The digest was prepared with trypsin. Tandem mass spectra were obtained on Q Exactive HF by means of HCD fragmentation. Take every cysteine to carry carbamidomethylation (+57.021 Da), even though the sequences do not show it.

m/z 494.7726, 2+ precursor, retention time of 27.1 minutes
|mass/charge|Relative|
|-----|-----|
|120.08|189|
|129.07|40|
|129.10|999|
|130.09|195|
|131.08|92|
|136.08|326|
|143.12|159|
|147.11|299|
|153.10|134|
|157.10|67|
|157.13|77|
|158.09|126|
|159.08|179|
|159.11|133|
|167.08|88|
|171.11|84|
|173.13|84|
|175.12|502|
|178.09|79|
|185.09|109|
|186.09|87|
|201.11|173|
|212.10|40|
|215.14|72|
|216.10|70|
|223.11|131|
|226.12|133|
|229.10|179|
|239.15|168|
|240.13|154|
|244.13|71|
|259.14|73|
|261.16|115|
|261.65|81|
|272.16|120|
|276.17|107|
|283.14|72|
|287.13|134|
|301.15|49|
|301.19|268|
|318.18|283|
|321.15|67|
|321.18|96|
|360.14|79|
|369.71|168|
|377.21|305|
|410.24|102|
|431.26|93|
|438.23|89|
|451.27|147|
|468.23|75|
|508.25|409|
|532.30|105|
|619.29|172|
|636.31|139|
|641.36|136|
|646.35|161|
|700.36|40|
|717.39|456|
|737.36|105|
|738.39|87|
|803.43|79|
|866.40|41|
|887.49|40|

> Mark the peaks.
{"y1": 147.11, "y2": 261.16, "y3": 318.18, "y4": 431.26, "y5": 532.30, "y6": 646.35, "y7": 717.39, "y9": 887.49, "b2": 159.08, "b3": 272.16, "y1-H2O": 129.10, "y1-NH3": 130.09, "y2-NH3": 244.13, "y3-NH3": 301.15, "y7-NH3": 700.36, "a2": 131.08, "internal ANT": 287.13}

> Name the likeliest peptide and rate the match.
TGIANTLGNK
Posterior probability: 99%

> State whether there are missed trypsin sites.
No site was missed.